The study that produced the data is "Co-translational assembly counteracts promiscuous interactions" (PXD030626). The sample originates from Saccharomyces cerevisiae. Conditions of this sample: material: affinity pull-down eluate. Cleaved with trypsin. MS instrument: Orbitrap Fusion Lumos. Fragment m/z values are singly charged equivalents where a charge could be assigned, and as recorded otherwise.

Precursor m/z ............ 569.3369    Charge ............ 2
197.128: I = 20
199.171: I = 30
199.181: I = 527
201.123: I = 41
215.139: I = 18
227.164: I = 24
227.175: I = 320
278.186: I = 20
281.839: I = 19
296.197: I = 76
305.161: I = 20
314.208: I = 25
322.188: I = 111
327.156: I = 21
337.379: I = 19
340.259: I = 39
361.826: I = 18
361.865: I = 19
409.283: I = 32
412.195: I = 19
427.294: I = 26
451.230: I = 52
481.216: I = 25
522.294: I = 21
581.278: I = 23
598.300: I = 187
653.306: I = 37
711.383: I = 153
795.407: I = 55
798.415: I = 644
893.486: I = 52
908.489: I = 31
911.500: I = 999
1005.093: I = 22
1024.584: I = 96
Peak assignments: 911.500 is y7, 798.415 is y6, 199.181 is a2, 227.175 is b2, 598.300 is y4, 711.383 is y5, 322.188 is y2, 1024.584 is y8, 296.197 is internal LLS-H2O, 893.486 is y7-H2O, 451.230 is y3, 201.123 is internal LS, 340.259 is b3, 409.283 is b4-H2O, 427.294 is b4, 314.208 is internal LLS, 581.278 is y4-NH3, 305.161 is y2-NH3
Possible identities:
- LLLSLFEFR (almost certain, 99%)
Modifications: none
Chemical formula: C56H88N12O13
Share of listed intensity explained: 89%
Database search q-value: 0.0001
Protein match: U3 small nucleolar RNA-associated protein 10 (UTP10, P42945)
Position in protein: 1503-1511
Taxon: Saccharomyces cerevisiae